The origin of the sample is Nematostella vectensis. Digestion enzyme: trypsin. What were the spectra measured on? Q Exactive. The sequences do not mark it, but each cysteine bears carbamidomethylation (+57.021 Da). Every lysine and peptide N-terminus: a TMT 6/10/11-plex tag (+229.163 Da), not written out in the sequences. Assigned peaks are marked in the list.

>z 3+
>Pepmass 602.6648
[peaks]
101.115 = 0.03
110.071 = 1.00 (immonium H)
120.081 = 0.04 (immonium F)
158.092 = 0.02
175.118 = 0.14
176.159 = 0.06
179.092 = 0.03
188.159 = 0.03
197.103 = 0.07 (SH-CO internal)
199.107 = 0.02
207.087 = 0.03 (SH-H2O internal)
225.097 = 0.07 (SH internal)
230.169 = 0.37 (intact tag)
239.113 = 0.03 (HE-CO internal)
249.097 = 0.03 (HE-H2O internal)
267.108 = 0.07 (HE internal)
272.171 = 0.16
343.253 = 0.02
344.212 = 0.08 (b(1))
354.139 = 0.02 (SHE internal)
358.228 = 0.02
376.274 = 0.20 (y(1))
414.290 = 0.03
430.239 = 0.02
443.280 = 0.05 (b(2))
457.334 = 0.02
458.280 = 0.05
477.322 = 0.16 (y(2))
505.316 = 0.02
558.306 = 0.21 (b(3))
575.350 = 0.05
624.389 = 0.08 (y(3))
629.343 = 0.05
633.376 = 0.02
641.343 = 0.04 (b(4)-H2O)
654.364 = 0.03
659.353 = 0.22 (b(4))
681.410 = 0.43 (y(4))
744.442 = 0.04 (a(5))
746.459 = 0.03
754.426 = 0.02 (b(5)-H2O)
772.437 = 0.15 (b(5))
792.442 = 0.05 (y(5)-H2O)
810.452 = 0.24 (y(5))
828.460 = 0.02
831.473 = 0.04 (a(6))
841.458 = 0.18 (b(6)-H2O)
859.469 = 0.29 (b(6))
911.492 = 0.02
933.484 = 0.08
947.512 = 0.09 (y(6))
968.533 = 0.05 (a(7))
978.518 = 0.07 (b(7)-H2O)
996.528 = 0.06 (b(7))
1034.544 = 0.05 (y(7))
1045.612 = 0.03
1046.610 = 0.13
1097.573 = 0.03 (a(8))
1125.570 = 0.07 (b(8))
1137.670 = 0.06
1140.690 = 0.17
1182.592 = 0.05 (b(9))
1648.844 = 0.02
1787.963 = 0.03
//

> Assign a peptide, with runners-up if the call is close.
NVDTLSHEGFTK
Confidence in the match: 0.99

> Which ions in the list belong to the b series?
b1, b2, b3, b4, b5, b6, b7, b8 and b9.

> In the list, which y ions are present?
y1, y2, y3, y4, y5, y6 and y7.

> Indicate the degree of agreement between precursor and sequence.
Using the theoretical m/z of 602.6648, one obtains an error of 0.0 ppm.